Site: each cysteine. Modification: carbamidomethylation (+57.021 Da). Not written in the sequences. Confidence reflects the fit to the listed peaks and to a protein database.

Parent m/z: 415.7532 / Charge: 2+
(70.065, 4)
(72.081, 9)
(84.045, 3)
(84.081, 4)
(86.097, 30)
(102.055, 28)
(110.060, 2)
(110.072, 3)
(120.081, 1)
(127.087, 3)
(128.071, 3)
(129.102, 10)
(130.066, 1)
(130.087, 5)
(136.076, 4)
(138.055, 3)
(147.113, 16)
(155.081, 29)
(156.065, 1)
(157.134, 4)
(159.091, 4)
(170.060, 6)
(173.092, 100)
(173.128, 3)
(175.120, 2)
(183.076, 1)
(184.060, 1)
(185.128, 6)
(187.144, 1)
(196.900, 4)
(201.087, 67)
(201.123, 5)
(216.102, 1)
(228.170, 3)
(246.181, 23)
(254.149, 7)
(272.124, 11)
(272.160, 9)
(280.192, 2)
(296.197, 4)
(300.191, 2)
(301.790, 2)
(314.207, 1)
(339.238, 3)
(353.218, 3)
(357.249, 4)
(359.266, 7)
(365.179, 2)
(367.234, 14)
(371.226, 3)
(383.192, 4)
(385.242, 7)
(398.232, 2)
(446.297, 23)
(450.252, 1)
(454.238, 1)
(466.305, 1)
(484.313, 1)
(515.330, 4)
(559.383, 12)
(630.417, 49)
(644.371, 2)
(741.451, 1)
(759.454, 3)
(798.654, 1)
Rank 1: AEALSIVK
Assignment confidence: almost certain
Could also be: none close
Modified residues: none
Chemical formula: C37H67N9O12
Calculated monoisotopic mass: 829.4909 Da
Intensity explained: 80%
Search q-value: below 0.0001
Protein match: RVS167 protein (SMACR_07517, A0A8S8ZZY2)
Residues: 267-274
Order not shown by the fragments: none
Fragment assignments: 147.113 (y1) | 246.181 (y2) | 359.266 (y3) | 446.297 (y4) | 559.383 (y5) | 280.192 (y5++) | 630.417 (y6) | 759.454 (y7) | 201.087 (b2) | 272.124 (b3) | 129.102 (y1-H2O) | 130.087 (y1-NH3) | 228.170 (y2-H2O) | 741.451 (y7-H2O) | 371.226 (y7-H2O++) | 183.076 (b2-H2O) | 173.092 (a2) | 157.134 (AL-CO internal) | 173.128 (LS-CO internal) | 185.128 (AL internal) | 201.123 (LS internal) | 254.149 (ALS-H2O internal) | 272.160 (ALS internal) | 296.197 (LSI-H2O internal) | 300.191 (SIV internal) | 314.207 (LSI internal) | 385.242 (ALSI internal) | 72.081 (Imm-V) | 84.045 (Imm-E-H2O) | 84.081 (Imm-K-NH3) | 86.097 (Imm-L/I) | 102.055 (Imm-E)

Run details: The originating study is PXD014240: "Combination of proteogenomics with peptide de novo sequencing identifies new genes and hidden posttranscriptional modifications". Sample: Sordaria macrospora. Proteogenomics study refining the genome annotation of the model fungus Sordaria macrospora by combining database searches, six-frame translation and de novo peptide sequencing. Wild-type mycelium was grown in different media (BMM, CM, SWG) and for different times (2 to 7 days) to cover developmental and physiological states, including detection of A-to-I RNA editing events. Conditions of this sample: strain: R19027 (wild type); genotype: wild type; genome: PRJNA391581; material: mycelium; time: 7 days; medium: BMM liquid medium; method: trypsin digestion, pH 8. The peptides come from proteins digested with trypsin.